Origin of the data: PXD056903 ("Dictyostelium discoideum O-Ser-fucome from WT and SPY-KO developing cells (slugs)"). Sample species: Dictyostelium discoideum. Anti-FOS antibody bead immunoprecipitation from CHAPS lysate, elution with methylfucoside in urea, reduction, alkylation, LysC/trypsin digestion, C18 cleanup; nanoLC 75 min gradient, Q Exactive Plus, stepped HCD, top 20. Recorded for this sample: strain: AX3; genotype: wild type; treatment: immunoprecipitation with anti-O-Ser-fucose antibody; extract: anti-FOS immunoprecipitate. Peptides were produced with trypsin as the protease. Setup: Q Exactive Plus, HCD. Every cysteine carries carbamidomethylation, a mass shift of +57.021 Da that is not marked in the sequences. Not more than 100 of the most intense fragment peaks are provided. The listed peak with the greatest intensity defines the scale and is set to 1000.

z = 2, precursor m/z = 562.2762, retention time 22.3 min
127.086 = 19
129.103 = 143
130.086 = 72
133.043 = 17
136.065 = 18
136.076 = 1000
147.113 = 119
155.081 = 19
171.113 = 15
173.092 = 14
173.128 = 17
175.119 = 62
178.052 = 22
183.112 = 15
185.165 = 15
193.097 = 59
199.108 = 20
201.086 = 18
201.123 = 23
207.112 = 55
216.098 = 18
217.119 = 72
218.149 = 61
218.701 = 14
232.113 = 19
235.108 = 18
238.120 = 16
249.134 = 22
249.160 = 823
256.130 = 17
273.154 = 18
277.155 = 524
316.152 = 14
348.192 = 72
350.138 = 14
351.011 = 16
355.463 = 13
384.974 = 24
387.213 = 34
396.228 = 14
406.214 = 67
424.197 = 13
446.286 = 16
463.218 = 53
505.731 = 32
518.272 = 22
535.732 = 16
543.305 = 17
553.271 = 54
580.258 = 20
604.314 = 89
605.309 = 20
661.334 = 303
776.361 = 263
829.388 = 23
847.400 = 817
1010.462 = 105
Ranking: {"LYADGPTCVK": "almost certain, 99%"}
Modified residues: only the fixed ones; Elemental formula: C49H78N12O16S; Share of listed intensity explained: 87%; Bonds covered: 7 of 9; Organism: Dictyostelium discoideum; Neutral mass: 1122.538 Da; Order not fixed by the main ion series: P6-T7, C8-V9
Annotated peaks:
  136.076 imm. Y
  249.160 a2
  847.400 y8
  277.155 b2
  661.334 y6
  776.361 y7
  129.103 y1-H2O
  147.113 y1
  1010.462 y9
  604.314 y5
  130.086 y1-NH3
  348.192 b3
  406.214 y3
  207.112 int(YA-CO)
  553.271 precursor-H2O^2
  463.218 b4
  505.731 y9^2
  829.388 y8-H2O
  199.108 int(PT)
  155.081 int(GP)
  127.086 int(GP-CO)
  235.108 int(YA)
  133.043 imm. C(cam)
  256.130 int(GPT)
  238.120 int(GPT-H2O)
  171.113 int(PT-CO)